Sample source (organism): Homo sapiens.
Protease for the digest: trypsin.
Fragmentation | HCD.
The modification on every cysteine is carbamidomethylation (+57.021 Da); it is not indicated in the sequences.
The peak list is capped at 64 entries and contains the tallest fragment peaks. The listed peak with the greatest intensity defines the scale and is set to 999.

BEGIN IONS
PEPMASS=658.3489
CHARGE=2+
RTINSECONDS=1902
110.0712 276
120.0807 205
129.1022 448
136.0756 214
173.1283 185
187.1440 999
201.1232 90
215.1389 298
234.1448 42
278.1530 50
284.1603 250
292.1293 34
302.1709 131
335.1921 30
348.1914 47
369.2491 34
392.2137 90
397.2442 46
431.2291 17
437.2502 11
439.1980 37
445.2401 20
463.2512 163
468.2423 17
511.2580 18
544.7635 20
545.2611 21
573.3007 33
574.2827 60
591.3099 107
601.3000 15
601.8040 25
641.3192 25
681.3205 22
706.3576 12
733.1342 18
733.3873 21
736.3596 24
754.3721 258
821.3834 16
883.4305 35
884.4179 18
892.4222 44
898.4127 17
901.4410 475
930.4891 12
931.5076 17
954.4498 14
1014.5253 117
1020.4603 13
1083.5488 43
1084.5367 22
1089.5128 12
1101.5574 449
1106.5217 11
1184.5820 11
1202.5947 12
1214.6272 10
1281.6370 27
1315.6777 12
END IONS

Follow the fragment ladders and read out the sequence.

The precursor m/z of 658.3489 at charge 2+ translates to a neutral mass of 1314.683 Da.

Stepping through the y ions from the C-terminus, beginning from water plus a proton (19.018):
y2 234.1448: +215.1270 = maybe K + S; order not shown
y3 335.1921: +101.0473 = T
y4 392.2137: +57.0216 = G
y5 463.2512: +71.0375 = A
y6 591.3099: +128.0587 = Q
y7 754.3721: +163.0622 = Y
y8 901.4410: +147.0689 = F
y9 1014.5253: +113.0843 = L/I
y10 1101.5574: +87.0321 = S
Going from the last y ion to the whole peptide (MH+): 214.13 = maybe L/I + T; order not shown

Start at 1.007 (a proton) and follow the b series from the N-terminus:
b2 215.1389: +214.1316 = maybe L/I + T; order not shown
b3 302.1709: +87.0320 = S

That gives <gap 214.1316>SLFYQAGT<gap 215.1270>; these steps do not settle the rest. Read L as L or I.

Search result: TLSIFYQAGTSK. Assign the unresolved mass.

214.1316 Da is TL, whose residues add up to 214.132.
215.1270 Da is SK, whose residues add up to 215.127.
Total: 1314.682 Da calculated, 1314.683 Da from the precursor.

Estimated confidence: 99%
Matched peaks: y2 at 234.1448, y3 at 335.1921, y4 at 392.2137, y5 at 463.2512, y6 at 591.3099, y7 at 754.3721, y8 at 901.4410, y9 at 1014.5253, y10 at 1101.5574, b2 at 215.1389, b3 at 302.1709, y1-H2O at 129.1022, y5-H2O at 445.2401, y6-H2O at 573.3007, y6-NH3 at 574.2827, y7-H2O at 736.3596, y8-H2O at 883.4305, y8-NH3 at 884.4179, y10-H2O at 1083.5488, y10-NH3 at 1084.5367, b3-H2O at 284.1603, b4-H2O at 397.2442, a2 at 187.1440, int(LS-CO) at 173.1283, int(LS) at 201.1232, int(YQ) at 292.1293, int(SIF) at 348.1914, int(FYQ) at 439.1980, int(SIFY) at 511.2580, imm(F) at 120.0807, imm(Y) at 136.0756